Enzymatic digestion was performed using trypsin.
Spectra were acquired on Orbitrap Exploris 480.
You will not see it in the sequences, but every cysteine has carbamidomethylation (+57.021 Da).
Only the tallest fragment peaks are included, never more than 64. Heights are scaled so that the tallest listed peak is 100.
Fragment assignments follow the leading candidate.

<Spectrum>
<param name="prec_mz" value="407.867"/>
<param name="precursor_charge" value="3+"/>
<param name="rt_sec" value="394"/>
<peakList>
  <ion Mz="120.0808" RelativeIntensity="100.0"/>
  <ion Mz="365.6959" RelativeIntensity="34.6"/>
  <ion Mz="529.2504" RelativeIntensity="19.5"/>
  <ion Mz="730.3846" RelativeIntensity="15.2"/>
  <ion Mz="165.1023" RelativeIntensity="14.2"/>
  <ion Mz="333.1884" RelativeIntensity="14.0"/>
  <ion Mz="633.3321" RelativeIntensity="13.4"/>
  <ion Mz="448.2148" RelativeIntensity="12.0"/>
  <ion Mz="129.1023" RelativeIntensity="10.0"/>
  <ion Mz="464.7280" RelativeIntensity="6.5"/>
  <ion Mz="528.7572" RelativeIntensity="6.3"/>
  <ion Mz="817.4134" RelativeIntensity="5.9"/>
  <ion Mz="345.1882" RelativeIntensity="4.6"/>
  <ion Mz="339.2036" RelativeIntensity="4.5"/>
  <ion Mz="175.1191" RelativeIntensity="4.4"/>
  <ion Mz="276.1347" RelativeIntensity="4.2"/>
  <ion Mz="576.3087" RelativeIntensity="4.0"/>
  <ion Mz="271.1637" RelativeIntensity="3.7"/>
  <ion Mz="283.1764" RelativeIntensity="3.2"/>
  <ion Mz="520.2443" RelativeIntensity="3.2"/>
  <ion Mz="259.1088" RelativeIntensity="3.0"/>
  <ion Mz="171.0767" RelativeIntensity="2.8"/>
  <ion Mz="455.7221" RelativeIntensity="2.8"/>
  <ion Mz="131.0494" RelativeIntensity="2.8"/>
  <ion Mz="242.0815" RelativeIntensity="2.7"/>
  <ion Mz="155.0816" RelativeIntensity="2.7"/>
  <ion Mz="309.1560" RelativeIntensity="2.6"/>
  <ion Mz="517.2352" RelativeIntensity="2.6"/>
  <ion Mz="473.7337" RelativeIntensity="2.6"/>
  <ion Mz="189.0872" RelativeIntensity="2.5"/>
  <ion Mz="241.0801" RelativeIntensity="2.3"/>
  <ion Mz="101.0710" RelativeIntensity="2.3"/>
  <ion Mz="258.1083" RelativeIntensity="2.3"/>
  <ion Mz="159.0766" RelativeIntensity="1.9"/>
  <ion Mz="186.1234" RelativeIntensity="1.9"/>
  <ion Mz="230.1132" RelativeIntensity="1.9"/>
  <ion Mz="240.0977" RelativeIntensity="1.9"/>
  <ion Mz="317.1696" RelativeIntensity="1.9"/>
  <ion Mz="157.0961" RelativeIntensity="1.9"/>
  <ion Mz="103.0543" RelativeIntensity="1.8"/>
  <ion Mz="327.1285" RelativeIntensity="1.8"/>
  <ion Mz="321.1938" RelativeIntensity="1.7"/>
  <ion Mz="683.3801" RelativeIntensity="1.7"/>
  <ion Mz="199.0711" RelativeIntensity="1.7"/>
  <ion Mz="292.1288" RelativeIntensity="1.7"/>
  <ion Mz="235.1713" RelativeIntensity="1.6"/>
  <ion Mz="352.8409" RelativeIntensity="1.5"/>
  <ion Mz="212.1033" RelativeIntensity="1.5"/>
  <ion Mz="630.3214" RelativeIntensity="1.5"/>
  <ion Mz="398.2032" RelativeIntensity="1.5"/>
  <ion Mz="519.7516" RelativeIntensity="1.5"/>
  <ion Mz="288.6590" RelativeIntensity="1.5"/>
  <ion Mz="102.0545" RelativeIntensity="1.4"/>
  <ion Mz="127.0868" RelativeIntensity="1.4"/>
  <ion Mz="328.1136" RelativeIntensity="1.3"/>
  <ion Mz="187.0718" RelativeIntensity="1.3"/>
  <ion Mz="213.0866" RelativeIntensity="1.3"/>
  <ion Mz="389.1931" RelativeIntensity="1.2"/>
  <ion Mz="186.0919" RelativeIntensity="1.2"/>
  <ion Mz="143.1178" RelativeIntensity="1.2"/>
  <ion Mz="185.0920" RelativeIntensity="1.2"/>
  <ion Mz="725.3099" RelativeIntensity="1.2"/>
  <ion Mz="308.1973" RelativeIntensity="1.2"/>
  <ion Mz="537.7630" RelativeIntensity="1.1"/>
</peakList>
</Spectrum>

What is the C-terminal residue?
Residue: arginine (R).

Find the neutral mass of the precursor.
In daltons, 1220.579, from (m/z − 1.00728) × 3.

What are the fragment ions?
y1 = 175.1191 | y3 = 333.1884 | y4 = 448.2148 | y5 = 576.3087 | y5 2+ = 288.6590 | y6 = 633.3321 | y6 2+ = 317.1696 | y7 = 730.3846 | y7 2+ = 365.6959 | y8 = 817.4134 | y9 2+ = 473.7337 | y10 2+ = 537.7630 | b2 = 276.1347 | y9-H2O 2+ = 464.7280 | y10-H2O 2+ = 528.7572 | y10-NH3 2+ = 529.2504 | b2-NH3 = 259.1088 | internal-PG-CO = 127.0868 | internal-PG = 155.0816 | internal-SP-CO = 157.0961 | internal-GT = 159.0766 | internal-SP = 185.0920 | internal-GK = 186.1234 | internal-QE-CO = 230.1132 | internal-QE-H2O = 240.0977 | internal-QE = 258.1083 | internal-PGK = 283.1764 | internal-PGKD = 398.2032 | imm Q = 101.0710 | imm E = 102.0545 | imm F = 120.0808

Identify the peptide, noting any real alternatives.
{"FQESPGKDGTR": "99%"}